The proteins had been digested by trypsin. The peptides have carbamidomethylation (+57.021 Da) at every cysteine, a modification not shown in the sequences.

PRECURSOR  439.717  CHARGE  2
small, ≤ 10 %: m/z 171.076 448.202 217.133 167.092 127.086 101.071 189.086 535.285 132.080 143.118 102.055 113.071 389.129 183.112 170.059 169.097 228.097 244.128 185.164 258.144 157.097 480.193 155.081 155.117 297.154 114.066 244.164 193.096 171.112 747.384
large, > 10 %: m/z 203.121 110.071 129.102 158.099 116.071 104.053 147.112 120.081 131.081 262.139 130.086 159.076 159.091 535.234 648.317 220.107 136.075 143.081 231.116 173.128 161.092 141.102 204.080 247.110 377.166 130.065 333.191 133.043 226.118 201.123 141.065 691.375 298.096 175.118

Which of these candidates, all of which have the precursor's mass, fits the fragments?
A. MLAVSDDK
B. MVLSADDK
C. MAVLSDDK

B

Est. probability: 0.99
Peak identities:
m/z 104.05: imm M
m/z 129.10: y1-H2O
m/z 130.09: y1-NH3
m/z 147.11: y1
m/z 203.12: a2
m/z 231.12: b2
m/z 244.13: y2-H2O
m/z 262.14: y2
m/z 377.17: y3
m/z 389.13: internal SADD
m/z 448.20: y4
m/z 535.23: y5
m/z 648.32: y6
m/z 747.38: y7